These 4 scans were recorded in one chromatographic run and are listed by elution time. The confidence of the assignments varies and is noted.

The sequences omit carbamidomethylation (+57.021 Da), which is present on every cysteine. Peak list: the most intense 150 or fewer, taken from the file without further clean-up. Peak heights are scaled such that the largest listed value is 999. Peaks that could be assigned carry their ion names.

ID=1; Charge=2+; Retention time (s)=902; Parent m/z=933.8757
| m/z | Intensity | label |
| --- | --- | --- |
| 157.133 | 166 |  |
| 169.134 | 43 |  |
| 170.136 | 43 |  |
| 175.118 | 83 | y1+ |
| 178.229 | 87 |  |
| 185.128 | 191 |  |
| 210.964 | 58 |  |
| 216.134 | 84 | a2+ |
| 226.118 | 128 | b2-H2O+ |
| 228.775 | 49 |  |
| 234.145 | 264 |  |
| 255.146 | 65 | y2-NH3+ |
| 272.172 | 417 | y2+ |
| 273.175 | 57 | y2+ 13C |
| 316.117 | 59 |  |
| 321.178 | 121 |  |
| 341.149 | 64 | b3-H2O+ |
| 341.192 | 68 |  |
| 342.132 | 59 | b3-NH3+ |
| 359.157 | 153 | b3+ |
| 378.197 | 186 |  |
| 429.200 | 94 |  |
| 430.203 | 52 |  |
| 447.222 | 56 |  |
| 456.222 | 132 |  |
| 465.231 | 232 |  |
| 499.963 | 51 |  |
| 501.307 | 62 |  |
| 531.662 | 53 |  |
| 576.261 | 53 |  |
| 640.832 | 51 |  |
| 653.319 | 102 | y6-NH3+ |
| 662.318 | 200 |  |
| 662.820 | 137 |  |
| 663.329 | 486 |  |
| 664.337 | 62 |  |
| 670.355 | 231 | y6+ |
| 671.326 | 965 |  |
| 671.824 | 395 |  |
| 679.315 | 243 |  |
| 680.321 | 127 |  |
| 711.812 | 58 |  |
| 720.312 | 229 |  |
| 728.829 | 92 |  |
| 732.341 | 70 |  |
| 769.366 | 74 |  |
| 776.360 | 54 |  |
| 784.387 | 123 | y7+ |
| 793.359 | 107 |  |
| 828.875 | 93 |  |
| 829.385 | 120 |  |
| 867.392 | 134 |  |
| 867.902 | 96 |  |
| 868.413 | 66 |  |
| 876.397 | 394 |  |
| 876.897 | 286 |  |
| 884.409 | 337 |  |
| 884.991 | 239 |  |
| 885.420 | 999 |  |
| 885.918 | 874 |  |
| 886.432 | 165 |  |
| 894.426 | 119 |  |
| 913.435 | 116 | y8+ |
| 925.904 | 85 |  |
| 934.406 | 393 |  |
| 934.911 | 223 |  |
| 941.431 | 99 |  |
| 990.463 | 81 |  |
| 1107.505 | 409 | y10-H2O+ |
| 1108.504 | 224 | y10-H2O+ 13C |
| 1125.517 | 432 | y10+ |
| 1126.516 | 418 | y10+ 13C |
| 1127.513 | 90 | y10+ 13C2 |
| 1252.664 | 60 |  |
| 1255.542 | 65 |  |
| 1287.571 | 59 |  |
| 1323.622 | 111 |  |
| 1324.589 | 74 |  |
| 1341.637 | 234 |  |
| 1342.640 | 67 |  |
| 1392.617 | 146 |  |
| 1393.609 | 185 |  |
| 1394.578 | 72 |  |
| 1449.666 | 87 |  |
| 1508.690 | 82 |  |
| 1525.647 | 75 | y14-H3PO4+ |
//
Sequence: DKDSS[Phospho]EPDENPATEPR - 0.65 / DKDS[Phospho]SEPDENPATEPR - 0.30
Taxon: Mus musculus

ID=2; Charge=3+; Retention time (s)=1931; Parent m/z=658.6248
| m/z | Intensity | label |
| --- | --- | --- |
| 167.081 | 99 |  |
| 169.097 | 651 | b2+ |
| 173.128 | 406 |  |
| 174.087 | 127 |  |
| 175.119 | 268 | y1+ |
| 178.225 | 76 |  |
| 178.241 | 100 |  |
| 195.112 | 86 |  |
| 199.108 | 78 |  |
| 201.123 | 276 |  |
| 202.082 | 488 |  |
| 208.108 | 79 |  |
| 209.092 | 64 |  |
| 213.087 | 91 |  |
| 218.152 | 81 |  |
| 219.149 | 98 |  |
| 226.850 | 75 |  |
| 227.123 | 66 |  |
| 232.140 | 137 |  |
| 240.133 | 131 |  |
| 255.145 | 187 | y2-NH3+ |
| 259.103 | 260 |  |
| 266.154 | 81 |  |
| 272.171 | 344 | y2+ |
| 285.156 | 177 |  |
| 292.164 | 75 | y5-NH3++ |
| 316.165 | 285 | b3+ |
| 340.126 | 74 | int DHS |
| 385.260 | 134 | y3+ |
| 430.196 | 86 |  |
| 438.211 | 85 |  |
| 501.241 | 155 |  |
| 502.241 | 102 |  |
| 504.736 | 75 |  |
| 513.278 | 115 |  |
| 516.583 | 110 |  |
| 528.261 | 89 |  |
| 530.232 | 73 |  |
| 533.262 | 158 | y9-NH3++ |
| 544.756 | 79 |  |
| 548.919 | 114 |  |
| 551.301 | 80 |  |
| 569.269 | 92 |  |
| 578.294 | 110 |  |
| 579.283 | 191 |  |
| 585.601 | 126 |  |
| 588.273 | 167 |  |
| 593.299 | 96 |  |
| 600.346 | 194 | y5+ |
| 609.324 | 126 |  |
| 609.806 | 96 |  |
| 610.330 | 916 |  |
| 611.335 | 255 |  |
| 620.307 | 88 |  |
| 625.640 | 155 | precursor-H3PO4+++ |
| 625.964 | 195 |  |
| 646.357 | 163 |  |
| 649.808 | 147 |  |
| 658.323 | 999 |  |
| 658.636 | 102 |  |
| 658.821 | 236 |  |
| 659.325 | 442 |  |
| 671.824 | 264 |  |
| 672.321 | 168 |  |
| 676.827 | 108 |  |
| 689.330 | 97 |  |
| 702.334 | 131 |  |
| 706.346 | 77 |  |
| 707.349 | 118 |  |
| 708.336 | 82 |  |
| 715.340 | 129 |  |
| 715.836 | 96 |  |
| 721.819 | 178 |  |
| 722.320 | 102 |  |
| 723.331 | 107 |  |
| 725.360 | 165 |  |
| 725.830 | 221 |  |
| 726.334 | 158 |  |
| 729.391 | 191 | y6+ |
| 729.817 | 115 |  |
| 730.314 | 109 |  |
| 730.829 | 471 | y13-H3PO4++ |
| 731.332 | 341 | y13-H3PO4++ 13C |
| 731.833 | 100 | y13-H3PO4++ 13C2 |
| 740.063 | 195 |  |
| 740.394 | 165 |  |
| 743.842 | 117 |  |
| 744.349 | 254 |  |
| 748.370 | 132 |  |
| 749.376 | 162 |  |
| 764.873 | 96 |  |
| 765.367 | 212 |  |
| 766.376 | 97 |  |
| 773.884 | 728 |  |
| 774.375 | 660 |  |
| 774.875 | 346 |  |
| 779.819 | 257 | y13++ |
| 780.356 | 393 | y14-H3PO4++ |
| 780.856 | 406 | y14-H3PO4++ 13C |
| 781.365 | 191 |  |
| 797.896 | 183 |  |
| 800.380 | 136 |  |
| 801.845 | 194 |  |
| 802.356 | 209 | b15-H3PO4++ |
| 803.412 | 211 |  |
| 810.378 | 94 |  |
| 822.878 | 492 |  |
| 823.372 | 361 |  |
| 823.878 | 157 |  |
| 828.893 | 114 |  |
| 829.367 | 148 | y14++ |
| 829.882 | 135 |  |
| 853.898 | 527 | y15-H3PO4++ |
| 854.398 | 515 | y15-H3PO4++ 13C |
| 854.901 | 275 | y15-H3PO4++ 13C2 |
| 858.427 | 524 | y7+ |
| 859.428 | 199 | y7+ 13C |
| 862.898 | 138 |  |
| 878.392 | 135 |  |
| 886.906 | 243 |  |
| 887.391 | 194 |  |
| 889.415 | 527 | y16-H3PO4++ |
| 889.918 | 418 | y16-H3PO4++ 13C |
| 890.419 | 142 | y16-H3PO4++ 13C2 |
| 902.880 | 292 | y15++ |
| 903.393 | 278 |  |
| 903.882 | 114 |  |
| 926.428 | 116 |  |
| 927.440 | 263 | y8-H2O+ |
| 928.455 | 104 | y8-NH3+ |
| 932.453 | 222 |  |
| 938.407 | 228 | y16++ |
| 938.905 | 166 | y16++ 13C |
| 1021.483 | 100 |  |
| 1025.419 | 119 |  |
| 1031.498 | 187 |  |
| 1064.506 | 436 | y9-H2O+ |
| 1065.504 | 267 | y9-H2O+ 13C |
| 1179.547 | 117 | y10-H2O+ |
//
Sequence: PAFVGS[Phospho]HDHSEESQLPR isolated at M+1 - 0.90
Explained intensity: 35%
Cleavages seen: 10 of 16

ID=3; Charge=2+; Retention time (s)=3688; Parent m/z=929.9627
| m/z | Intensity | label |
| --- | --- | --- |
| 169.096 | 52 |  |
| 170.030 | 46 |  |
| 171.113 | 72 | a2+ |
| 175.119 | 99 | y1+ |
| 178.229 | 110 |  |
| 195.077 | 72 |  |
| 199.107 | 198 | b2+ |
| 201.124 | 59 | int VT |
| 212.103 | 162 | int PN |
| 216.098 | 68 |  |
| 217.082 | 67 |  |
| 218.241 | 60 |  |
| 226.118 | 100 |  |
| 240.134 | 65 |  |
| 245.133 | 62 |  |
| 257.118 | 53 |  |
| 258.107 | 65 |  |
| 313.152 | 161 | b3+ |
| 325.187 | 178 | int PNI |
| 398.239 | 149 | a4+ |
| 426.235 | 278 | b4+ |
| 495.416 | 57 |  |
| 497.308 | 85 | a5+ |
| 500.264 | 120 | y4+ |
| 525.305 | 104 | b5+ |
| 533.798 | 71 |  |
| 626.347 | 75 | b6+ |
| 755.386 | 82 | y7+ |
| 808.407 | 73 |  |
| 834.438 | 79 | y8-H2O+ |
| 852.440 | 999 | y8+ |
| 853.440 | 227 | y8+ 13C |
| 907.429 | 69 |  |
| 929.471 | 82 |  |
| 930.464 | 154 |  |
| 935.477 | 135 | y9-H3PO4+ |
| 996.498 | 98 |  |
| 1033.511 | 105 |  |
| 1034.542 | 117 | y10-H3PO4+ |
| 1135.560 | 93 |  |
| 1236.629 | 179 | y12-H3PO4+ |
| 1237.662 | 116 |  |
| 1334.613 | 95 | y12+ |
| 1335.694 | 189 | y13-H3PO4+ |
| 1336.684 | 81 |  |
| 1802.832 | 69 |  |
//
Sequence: TPNIVTTVT[Phospho]PPGTPPMR - 0.99
Explained intensity: 67%
Cleavages seen: 9 of 16
Taxon: Mus musculus

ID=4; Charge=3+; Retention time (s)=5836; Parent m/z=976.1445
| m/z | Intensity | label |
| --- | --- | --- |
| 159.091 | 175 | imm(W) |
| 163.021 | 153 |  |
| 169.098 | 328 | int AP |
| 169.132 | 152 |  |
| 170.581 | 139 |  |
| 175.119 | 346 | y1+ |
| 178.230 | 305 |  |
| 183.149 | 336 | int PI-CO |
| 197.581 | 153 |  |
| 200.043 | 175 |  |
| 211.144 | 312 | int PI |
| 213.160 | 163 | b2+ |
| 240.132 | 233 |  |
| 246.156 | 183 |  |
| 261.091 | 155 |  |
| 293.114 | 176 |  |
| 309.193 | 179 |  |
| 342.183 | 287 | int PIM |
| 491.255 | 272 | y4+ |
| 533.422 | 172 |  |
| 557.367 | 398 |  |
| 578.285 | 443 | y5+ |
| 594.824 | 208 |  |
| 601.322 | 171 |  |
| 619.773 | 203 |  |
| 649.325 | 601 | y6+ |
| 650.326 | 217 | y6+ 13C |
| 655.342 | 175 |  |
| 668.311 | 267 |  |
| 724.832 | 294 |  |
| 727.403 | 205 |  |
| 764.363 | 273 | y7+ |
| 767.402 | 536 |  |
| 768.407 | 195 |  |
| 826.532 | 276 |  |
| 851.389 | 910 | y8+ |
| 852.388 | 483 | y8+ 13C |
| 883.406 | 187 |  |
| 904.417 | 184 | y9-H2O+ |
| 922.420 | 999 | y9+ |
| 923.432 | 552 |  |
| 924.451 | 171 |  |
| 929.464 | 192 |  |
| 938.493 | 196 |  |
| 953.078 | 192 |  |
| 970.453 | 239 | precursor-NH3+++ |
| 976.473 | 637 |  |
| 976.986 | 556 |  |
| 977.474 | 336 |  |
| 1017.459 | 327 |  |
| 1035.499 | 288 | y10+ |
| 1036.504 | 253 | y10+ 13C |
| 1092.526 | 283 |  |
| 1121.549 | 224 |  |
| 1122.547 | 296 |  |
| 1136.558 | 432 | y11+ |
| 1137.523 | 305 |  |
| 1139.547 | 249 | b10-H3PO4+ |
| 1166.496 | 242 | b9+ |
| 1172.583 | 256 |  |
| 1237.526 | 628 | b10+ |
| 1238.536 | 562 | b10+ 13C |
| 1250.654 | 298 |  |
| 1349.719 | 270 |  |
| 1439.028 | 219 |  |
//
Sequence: LVWQQS[Phospho]SQEAPIMVITLASDASSQTR - 0.50 / LVWQQSS[Phospho]QEAPIMVITLASDASSQTR - 0.35
Taxon: Mus musculus

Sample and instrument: Sample source (organism): Mus musculus. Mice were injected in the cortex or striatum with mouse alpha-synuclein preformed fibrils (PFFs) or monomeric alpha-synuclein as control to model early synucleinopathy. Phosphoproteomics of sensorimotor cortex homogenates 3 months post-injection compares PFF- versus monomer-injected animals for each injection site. Cortex homogenized in ammonium bicarbonate with inhibitors, acetone precipitated, reduced/alkylated (iodoethanol), barocycler trypsin digestion, C18 desalting, PolyMAC phosphopeptide enrichment; nanoLC C18 160-min gradient, Orbitrap Fusion Lumos DDA HCD. Recorded for this sample: strain: C57; material: sensorimotor cortex homogenate; treatment: alpha-synuclein preformed fibrils; time: 3 months post-injection; extract: phosphopeptide enrichment (PolyMAC). Protease used: trypsin. Spectra were recorded on Orbitrap Fusion Lumos using HCD fragmentation.